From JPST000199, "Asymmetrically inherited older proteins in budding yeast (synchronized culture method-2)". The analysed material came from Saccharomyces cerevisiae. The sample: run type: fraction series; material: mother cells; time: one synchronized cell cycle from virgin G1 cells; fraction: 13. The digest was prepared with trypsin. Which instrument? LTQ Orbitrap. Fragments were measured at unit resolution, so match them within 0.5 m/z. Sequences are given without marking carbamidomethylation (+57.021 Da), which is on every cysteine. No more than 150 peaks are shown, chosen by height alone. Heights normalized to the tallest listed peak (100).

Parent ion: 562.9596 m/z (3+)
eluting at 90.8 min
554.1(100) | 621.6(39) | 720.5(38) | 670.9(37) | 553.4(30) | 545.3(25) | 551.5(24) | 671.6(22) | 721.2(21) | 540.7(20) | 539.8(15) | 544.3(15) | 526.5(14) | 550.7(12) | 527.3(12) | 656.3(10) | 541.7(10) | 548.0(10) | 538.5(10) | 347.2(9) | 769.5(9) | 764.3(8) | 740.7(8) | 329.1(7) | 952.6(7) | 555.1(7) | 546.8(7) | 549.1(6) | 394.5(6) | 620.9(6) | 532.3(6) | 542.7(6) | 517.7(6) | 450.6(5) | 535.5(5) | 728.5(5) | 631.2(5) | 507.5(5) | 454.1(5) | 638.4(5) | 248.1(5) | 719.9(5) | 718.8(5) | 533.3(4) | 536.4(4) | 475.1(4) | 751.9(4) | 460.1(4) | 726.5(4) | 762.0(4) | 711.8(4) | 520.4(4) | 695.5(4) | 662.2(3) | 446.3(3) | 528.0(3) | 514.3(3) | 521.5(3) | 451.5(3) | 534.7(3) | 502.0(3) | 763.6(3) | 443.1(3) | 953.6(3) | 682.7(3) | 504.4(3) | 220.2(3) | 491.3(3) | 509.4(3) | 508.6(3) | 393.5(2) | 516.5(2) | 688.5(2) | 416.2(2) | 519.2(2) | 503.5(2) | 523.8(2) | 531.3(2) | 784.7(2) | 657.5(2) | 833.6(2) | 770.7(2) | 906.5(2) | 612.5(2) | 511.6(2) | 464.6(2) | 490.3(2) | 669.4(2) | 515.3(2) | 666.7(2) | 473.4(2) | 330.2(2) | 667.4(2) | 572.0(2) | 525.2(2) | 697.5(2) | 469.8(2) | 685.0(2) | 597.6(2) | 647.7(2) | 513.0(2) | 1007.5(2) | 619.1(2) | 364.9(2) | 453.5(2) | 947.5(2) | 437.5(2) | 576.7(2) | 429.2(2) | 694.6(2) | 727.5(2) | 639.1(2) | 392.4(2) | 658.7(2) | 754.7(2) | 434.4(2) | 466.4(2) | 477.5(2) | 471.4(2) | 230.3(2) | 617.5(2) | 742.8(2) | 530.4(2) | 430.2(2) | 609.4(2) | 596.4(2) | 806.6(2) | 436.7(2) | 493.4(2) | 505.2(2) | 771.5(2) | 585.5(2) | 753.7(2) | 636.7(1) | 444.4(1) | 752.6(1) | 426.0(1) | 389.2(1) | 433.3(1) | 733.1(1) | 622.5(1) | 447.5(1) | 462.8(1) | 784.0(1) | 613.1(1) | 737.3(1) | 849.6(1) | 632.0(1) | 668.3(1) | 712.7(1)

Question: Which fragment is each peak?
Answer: 509.4 y5, 656.3 y6, 769.5 y7, 906.5 y8, 539.8 y10^2, 621.6 y11^2, 670.9 y12^2, 720.5 y13^2, 764.3 y14^2, 248.1 b2, 347.2 b3, 446.3 b4

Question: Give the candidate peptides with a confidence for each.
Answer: CSVVYATHIFDGLAK(+6.02)
Certainty: 0.99
Other contenders: none

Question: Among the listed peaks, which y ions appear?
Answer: y5, y6, y7, y8, y10, y11, y12, y13 and y14.

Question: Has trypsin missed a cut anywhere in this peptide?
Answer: Count: 0.

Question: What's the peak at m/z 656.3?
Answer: m/z 656.3 represents y6, namely the last 6 residues (FDGLAK), charge 1+.

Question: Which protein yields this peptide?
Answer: CCR4-associated factor 16 (CAF16, P43569), residues 200 to 214.